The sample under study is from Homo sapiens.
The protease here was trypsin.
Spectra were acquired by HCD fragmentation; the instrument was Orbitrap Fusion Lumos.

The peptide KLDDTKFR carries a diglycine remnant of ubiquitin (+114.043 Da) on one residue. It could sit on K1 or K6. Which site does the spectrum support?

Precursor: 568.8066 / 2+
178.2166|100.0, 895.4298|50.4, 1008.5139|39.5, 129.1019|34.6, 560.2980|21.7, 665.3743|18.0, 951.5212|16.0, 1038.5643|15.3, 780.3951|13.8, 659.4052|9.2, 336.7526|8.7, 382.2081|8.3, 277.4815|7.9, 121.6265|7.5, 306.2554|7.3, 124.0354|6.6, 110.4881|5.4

It is on K6, making the peptide KLDDTK(gg)FR. Ion evidence (y4 at 665.3743, y6 at 895.4298 and y7 at 1008.5139) fits K6, not K1.

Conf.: 99%
Fragment ions: precursor-NH3++ (560.2980); y4 (665.3743); y5 (780.3951); y6 (895.4298); y7 (1008.5139)